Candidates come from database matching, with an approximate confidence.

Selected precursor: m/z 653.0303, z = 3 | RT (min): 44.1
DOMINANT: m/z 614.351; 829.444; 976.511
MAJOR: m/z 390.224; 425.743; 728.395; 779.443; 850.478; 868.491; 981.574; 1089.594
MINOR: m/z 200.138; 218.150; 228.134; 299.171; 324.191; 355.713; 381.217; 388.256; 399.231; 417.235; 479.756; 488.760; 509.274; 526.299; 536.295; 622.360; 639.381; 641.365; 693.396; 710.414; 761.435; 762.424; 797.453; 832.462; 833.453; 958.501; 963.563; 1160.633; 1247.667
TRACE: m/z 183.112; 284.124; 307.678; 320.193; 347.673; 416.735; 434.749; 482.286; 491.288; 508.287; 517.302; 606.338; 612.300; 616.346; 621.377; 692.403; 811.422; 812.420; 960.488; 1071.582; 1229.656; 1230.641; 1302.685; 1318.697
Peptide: QVLGQIASALFTNPEGLAK
Chance of being right: 99%
Competing matches: none in contention
Modifications: none | Molecular formula: C88H145N23O27 | Mass error: +0.5 ppm | Explained intensity: 81% | Cleavages seen: 13 of 18 | Measured neutral mass: 1956.069 Da
Peak identities:
m/z 200.138: a2
m/z 218.150: y2
m/z 228.134: b2
m/z 284.124: PEG internal
m/z 299.171: LGQ internal
m/z 307.678: y6++
m/z 324.191: b3-NH3
m/z 381.217: b4-NH3
m/z 388.256: y4
m/z 479.756: y9-H2O++
m/z 488.760: y9++
m/z 508.287: b5-H2O
m/z 509.274: b5-NH3
m/z 517.302: y5
m/z 526.299: b5
m/z 536.295: y10-H2O++
m/z 614.351: y6
m/z 621.377: b6-H2O
m/z 622.360: b6-NH3
m/z 639.381: b6
m/z 693.396: b7-NH3
m/z 710.414: b7
m/z 728.395: y7
m/z 779.443: b8-H2O
m/z 797.453: b8
m/z 812.420: y8-NH3
m/z 829.444: y8
m/z 850.478: b9-H2O
m/z 868.491: b9
m/z 958.501: y9-H2O
m/z 963.563: b10-H2O
m/z 976.511: y9
m/z 981.574: b10
m/z 1071.582: y10-H2O
m/z 1089.594: y10
m/z 1160.633: y11
m/z 1229.656: y12-H2O
m/z 1230.641: y12-NH3
m/z 1247.667: y12
m/z 1318.697: y13

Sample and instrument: The sample was prepared from Ferrimicrobium acidiphilum DSM 19497. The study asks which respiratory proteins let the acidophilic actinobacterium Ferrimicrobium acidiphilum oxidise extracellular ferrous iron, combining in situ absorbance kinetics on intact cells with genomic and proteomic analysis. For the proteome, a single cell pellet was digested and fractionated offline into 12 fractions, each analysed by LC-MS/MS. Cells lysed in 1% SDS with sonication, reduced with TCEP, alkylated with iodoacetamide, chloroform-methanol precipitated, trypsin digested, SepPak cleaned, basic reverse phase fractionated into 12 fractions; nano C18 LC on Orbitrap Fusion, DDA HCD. Experimental condition: strain: DSM 19497; material: cells. The sample was digested using trypsin. Instrument and fragmentation method: Orbitrap Fusion, HCD.